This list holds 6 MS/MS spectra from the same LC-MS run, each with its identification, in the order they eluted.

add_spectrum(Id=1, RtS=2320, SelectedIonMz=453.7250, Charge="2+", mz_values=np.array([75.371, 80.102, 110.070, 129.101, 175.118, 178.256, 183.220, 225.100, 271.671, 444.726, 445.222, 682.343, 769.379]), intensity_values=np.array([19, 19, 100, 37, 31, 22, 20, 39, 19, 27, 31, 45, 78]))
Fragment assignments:
110.070 → H immonium
175.118 → y1+
225.100 → b2+
444.726 → parent-H2O++
682.343 → y6+
769.379 → y7+
Top hit: HSSTFTAR 0.90
Monoisotopic mass: 905.4355 Da
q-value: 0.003

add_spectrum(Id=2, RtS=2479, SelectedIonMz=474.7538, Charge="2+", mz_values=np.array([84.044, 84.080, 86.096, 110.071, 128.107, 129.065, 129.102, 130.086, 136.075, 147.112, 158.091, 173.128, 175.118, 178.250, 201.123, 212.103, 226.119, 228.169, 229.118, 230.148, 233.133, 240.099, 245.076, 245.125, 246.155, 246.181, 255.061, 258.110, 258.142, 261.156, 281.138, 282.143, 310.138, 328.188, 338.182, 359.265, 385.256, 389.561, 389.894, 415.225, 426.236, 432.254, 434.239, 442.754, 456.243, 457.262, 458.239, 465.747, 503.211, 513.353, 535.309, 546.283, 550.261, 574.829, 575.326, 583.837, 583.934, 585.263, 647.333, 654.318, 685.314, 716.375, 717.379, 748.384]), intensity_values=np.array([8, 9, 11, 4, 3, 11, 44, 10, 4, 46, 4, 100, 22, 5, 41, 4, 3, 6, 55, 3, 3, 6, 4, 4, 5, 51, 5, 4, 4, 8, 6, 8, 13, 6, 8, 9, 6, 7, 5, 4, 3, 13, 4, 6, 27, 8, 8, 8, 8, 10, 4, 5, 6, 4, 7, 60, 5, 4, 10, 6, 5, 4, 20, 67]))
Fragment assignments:
84.080 → K-NH3 immonium
129.102 → y1-H2O+
130.086 → y1-NH3+
147.112 → y1+
173.128 → a2+
201.123 → b2+
228.169 → y2-H2O+
246.181 → y2+
465.747 → parent-H2O++
546.283 → y5+
647.333 → y6+
685.314 → b7-H2O+
748.384 → y7+
Top hit: TVTTNADVK 0.99
Monoisotopic mass: 947.4924 Da
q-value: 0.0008

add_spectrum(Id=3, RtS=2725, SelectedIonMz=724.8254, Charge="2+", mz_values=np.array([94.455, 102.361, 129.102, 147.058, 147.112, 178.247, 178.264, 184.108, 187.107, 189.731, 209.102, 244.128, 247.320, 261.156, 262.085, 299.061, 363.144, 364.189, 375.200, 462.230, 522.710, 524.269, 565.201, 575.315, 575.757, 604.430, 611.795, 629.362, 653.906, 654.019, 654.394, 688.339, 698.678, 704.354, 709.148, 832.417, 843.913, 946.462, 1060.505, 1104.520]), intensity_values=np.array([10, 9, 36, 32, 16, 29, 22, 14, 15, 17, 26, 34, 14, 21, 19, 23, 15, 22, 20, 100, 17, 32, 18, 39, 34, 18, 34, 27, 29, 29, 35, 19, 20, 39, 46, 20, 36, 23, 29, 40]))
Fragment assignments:
129.102 → y1-H2O+
147.112 → y1+
187.107 → a2+
244.128 → y2-NH3+
261.156 → y2+
375.200 → y3+
462.230 → y4+
575.315 → y5+
704.354 → y6+
832.417 → y7+
946.462 → y8+
1060.505 → y9+
Top hit: VDC[+71.0371]NNQELSNNK 0.90

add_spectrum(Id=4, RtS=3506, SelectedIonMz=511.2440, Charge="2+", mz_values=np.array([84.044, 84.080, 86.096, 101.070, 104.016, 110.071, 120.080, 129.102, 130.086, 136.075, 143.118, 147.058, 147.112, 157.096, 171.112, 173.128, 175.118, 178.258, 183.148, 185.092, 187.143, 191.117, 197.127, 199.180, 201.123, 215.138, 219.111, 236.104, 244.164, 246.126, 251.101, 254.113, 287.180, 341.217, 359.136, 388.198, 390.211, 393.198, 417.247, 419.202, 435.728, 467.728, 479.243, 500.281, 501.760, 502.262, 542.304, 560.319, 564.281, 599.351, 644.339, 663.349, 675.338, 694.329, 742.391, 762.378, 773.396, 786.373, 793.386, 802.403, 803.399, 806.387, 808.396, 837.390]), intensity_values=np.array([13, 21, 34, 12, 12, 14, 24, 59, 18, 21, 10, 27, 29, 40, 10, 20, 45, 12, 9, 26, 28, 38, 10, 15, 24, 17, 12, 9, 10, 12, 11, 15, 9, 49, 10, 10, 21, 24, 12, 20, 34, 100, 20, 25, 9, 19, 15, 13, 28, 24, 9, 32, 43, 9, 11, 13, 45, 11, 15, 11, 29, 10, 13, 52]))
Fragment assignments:
84.044 → E-H2O immonium
86.096 → L/I immonium
157.096 → a2+
175.118 → y1+
185.092 → b2+
359.136 → b3+
417.247 → y3+
419.202 → y6++
435.728 → y7-CH4SO++
467.728 → y7++
479.243 → parent-CH4SO++
500.281 → y4-CH4SO+
564.281 → y4+
599.351 → y5-CH4SO+
663.349 → y5+
773.396 → y6-CH4SO+
837.390 → y6+
Top hit: SPC[+71.0371]VM[+15.9949]IER 0.90

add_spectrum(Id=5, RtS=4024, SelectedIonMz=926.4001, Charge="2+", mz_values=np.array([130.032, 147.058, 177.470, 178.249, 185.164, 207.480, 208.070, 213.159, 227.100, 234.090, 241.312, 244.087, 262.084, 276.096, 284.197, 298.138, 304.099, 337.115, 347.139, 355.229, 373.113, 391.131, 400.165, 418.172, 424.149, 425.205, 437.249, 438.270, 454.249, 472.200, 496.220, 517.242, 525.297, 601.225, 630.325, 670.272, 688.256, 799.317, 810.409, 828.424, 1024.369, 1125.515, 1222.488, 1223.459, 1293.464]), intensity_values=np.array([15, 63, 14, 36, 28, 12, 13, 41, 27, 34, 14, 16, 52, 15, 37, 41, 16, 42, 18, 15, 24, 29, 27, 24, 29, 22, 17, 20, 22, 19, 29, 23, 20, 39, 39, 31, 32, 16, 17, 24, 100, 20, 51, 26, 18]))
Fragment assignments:
185.164 → a2+
213.159 → b2+
284.197 → b3+
298.138 → PEA internal
337.115 → y3+
347.139 → AC[+71.0371]T internal
418.172 → AC[+71.0371]TA internal
424.149 → y4+
425.205 → PTPE internal
601.225 → PEAC[+71.0371]E internal
630.325 → b6+
688.256 → PEAC[+71.0371]ES internal
810.409 → b8-H2O+
828.424 → b8+
1024.369 → y9+
1222.488 → y11+
Top hit: VIAC[+71.0371]TAPTPEAC[+71.0371]ESC[+71.0371]SG 0.90

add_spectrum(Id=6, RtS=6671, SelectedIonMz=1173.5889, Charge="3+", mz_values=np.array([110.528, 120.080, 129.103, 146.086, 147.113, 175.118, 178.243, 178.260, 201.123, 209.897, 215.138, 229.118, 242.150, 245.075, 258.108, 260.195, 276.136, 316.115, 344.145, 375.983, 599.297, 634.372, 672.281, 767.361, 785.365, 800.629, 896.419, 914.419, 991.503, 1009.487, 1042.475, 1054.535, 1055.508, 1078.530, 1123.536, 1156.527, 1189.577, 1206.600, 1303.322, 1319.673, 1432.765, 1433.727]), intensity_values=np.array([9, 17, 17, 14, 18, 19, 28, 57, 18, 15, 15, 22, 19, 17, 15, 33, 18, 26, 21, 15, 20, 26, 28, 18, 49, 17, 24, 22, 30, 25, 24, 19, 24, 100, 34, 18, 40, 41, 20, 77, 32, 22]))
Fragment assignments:
120.080 → F immonium
129.103 → y1-H2O+
147.113 → y1+
201.123 → a2+
229.118 → b2+
242.150 → QL internal
245.075 → DE internal
258.108 → QE internal
260.195 → y2+
276.136 → FQ internal
316.115 → DEA internal
344.145 → b3+
634.372 → y6+
672.281 → b6+
767.361 → b7-H2O+
785.365 → b7+
991.503 → y9+
1042.475 → b9+
1078.530 → y10+
1189.577 → y11-NH3+
1206.600 → y11+
1319.673 → y12+
1432.765 → y13+
Top hit: DLDEAQLQEANATGLEIFQLLQSNQDSSTVLK 0.90
Monoisotopic mass: 3517.7424 Da
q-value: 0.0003

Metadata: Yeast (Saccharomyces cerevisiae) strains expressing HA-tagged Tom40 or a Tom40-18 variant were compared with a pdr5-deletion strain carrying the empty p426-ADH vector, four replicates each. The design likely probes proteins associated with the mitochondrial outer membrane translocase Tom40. Recorded for this sample: organism: Saccharomyces cerevisiae. The proteins were cleaved with trypsin. Frag. method: HCD.